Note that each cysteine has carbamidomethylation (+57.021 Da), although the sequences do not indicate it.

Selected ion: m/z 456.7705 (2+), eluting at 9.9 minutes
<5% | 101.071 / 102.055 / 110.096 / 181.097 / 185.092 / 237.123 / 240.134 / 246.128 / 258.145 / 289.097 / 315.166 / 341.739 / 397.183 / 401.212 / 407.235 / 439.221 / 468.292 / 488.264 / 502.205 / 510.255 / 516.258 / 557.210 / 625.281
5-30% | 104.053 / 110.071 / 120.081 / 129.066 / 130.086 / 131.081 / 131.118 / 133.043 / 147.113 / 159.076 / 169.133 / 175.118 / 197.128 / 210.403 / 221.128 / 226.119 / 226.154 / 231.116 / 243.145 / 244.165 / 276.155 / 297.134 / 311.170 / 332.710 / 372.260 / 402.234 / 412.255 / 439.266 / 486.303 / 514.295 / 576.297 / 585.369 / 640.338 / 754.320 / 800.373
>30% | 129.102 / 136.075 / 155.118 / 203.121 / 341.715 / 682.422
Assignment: VMPVNKPK 99%
PTMs: none
Molecular formula: C41H73N11O10S
Calculated monoisotopic mass: 911.5263 Da
Precursor error: +0.2 ppm
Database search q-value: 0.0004
Source protein: 60S ribosomal protein L32 (LOC116296352, A0A6P8HXZ4)
Residues: 2-9
Residues whose order the peaks leave open: none
Interpreted peaks: 104.053 imm(M) | 129.102 y1-H2O+ | 130.086 y1-NH3+ | 147.113 y1+ | 169.133 int(PV-CO) | 197.128 int(PV) | 203.121 a2+ | 226.154 y2-H2O+ | 231.116 b2+ | 243.145 int(NK) | 244.165 y2+ | 311.170 int(PVN) | 341.715 y6++ | 372.260 y3+ | 407.235 y7++ | 439.266 int(PVNK) | 468.292 y4-H2O+ | 486.303 y4+ | 585.369 y5+ | 682.422 y6+

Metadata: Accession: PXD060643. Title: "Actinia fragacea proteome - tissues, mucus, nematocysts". Biological source: Actinia fragacea. Recorded for this sample: material: nematocysts; extract: SDT buffer protein extract, trypsin digest. The sample was digested using trypsin. MS/MS acquired on Q Exactive HF.